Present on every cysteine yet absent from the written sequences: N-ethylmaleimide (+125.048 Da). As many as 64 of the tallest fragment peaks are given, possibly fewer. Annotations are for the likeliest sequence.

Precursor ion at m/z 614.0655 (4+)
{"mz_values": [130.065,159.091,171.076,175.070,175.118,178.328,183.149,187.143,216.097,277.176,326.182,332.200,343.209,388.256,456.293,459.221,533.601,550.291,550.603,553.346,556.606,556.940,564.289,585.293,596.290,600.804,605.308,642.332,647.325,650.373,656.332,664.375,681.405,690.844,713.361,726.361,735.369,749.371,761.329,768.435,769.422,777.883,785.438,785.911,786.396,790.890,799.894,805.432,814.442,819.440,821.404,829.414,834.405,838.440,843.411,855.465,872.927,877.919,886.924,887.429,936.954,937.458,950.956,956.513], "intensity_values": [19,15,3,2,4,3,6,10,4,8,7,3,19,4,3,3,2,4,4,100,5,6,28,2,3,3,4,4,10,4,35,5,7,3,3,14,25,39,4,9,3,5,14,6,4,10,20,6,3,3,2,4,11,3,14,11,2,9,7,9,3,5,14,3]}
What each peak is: 175.12 [y1], 343.21 [y3], 456.29 [y4], 553.35 [y5], 277.18 [y5^2+], 681.41 [y6], 768.44 [y7], 855.47 [y8], 956.51 [y9], 761.33 [b9], 459.22 [b10^2+], 564.29 [b12^2+], 656.33 [b14^2+], 749.37 [b15^2+], 799.89 [b16^2+], 533.60 [b16^3+], 843.41 [b17^2+], 886.92 [b18^2+], 950.96 [b19^2+], 326.18 [y3-NH3], 664.38 [y6-NH3], 838.44 [y8-NH3], 647.33 [b14-H2O^2+], 790.89 [b16-H2O^2+], 834.41 [b17-H2O^2+], 877.92 [b18-H2O^2+], 175.07 [int. SS], 216.10 [int. SQ], 159.09 [immonium W], 887.43 [b18^2+ M+1]
Likeliest peptide: RGGGGGFGDRPLPSWTSSQPIPAR
Estimated probability: 99%
Modifications: none
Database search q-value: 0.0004
Order taken from the database: R1-D9, P11-L12, P13-S14, P22-A23

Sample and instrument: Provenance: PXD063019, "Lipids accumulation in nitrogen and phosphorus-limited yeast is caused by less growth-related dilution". Species listed for the study: Yarrowia lipolytica and Rhodotorula toruloides. Sample details: strain: IFO0880; material: cells; method: label-free data-dependent acquisition, Orbitrap Fusion Lumos. The proteins had been digested by trypsin. Fragmentation mode: HCD.